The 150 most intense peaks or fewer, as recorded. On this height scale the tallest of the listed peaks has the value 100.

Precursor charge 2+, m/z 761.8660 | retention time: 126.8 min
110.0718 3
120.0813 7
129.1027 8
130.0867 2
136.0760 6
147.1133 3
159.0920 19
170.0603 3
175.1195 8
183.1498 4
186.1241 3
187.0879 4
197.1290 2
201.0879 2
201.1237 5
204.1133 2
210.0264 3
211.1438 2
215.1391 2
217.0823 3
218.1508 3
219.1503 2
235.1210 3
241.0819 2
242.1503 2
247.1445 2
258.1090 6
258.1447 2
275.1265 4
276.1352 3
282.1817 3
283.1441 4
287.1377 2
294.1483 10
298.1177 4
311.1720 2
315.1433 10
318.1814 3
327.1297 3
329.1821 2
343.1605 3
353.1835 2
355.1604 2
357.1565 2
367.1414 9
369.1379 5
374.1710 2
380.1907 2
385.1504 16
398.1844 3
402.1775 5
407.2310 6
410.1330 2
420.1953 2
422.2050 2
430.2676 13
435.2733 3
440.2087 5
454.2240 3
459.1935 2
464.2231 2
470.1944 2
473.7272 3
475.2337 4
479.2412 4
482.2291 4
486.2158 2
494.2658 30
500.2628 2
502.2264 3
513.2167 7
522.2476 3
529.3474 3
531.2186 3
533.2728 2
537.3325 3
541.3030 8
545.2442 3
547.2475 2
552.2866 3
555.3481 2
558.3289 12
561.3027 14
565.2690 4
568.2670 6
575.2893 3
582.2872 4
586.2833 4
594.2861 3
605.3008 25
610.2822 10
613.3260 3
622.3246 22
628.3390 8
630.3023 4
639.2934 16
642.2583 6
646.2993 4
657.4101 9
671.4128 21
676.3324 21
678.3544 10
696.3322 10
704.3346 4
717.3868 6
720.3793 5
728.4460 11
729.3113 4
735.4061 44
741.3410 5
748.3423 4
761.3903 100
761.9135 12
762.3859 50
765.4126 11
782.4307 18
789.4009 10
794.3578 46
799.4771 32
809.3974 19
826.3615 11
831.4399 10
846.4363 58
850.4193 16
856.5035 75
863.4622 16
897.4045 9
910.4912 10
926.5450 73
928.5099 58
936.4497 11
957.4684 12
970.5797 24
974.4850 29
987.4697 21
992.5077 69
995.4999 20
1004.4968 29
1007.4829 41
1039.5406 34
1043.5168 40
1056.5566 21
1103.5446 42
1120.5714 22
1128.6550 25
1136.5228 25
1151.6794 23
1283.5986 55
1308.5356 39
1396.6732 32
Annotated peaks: 147.11 is y1, 294.15 is y2, 407.23 is y3, 494.27 is y4, 622.32 is y5, 735.41 is y6, 863.46 is y7, 992.51 is y8, 1120.57 is y9, 217.08 is b2, 531.22 is b4, 129.10 is y1-H2O, 130.09 is y1-NH3, 276.14 is y2-H2O, 430.27 is y4-CH4SO, 558.33 is y5-CH4SO, 605.30 is y5-NH3, 671.41 is y6-CH4SO, 717.39 is y6-H2O, 846.44 is y7-NH3, 928.51 is y8-CH4SO, 974.49 is y8-H2O, 1103.54 is y9-NH3, 385.15 is b3-H2O, 513.22 is b4-H2O, 642.26 is b5-H2O, 311.17 is int. IQS-H2O, 329.18 is int. IQS, 402.18 is int. SWQ, 159.09 is imm(W)
Possible peptides: {"ESWQEQIQSLM[Oxidation]K": 0.99}
Modified residues: oxidation on M11
Formula: C65H103N17O23S
Mass error: +2.7 ppm
Explained intensity: 30%
Protein match: Uncharacterized protein (BN1205_001870, B6KHK6)
Species: Toxoplasma gondii
Measured neutral mass: 1521.717 Da

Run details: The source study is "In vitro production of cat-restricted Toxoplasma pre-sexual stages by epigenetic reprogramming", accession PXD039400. Species in the dataset: Homo sapiens and Toxoplasma gondii RH. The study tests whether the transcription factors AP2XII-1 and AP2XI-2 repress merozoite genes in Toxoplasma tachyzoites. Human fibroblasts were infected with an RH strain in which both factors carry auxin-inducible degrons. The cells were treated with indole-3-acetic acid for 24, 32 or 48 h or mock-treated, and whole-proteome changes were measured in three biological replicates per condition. The sample: strain: RH AP2XII-1 mAID / AP2XI-2 mAID; material: infected human foreskin fibroblast cells; genotype: AP2XII-1 and AP2XI-2 conditional double knockdown (auxin-inducible degron); treatment: indole-3-acetic acid (AP2 depletion); time: 48 h; medium: DMEM with 10% fetal bovine serum. For digestion, trypsin was used. The data come from Q Exactive HF.